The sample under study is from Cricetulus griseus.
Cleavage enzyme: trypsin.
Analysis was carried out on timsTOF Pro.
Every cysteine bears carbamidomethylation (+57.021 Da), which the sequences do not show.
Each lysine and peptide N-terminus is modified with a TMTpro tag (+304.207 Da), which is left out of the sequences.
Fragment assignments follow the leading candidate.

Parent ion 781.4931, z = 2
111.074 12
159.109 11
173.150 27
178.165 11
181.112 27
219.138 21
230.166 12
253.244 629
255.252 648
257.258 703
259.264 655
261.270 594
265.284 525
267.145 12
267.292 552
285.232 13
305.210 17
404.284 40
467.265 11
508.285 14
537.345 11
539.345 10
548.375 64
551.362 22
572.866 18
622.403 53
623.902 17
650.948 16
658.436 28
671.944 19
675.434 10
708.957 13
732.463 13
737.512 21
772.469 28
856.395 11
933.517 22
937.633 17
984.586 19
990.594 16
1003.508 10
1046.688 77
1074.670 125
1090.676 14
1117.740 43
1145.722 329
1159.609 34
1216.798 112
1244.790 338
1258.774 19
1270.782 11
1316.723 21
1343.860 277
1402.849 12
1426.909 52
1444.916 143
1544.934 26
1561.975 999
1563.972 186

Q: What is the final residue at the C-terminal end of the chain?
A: It is valine (V).

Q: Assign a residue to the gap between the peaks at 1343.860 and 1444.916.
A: The distance between the peaks is 101.056, which fits the residue mass of threonine (T), 101.048.

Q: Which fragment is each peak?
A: 219.14 = y2 +TV, 737.51 = b1 +K, 937.63 = b3 +VT, 1074.67 = b4 +H, 1145.72 = b5 +A, 1244.79 = b6 +V, 1343.86 = b7 +V, 1444.92 = b8 +T, 1426.91 = b8-H2O, 1046.69 = a4, 1216.80 = a6, 1561.98 = p

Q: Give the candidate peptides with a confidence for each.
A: KVTHAVVTV
Chance of being right: 90%

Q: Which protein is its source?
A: Endoplasmic reticulum chaperone BiP (HSPA5, G3I8R9), residues 164 to 172; the same sequence is also encoded elsewhere (other genes: 2).

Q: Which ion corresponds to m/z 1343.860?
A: m/z 1343.860, ion b7, the first 7 residues (KVTHAVV), charge 1+.